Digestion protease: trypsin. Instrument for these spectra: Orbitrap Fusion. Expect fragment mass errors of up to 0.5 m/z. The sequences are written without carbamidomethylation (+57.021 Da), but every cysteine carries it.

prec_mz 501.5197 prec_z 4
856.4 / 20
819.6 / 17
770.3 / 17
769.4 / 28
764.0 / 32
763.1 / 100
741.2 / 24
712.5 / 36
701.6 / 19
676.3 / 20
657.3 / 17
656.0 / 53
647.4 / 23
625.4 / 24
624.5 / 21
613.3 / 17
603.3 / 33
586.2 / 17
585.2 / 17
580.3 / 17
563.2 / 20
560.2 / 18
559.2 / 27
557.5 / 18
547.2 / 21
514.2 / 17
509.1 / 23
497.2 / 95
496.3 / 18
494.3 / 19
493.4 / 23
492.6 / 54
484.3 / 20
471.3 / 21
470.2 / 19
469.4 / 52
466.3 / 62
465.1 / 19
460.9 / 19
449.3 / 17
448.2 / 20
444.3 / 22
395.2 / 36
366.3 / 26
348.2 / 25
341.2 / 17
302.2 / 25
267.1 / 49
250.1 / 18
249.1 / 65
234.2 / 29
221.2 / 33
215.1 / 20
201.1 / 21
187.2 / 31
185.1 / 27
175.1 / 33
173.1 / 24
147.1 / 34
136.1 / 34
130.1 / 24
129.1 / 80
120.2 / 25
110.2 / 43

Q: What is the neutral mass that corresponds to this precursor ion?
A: 2002.050 Da = 4 × (m/z − 1.00728).

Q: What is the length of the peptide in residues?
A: It contains 17 residues.

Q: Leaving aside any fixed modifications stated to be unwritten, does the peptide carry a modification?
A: No reportable modification.

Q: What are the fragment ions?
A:
110.2 immonium H
136.1 immonium Y
175.1 y1
215.1 y2-NH3
249.1 b2-H2O
267.1 b2
302.2 y5^2+
348.2 b3-H2O
366.3 b3 or y6^2+
395.2 y3
448.2 y4-H2O
466.3 y4
497.2 precursor-H2O^4+
580.3 b5
603.3 y5
656.0 y11^2+
712.5 y12^2+
763.1 y13^2+
769.4 b13^2+
819.6 y14^2+

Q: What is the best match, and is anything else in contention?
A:
1. EHVITIQRPPTQHAYGR: 0.99

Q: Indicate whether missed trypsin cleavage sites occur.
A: None were missed.

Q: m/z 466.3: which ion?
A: m/z: 466.3 | Ion: y4 | Description: the last 4 residues (AYGR), charge 1+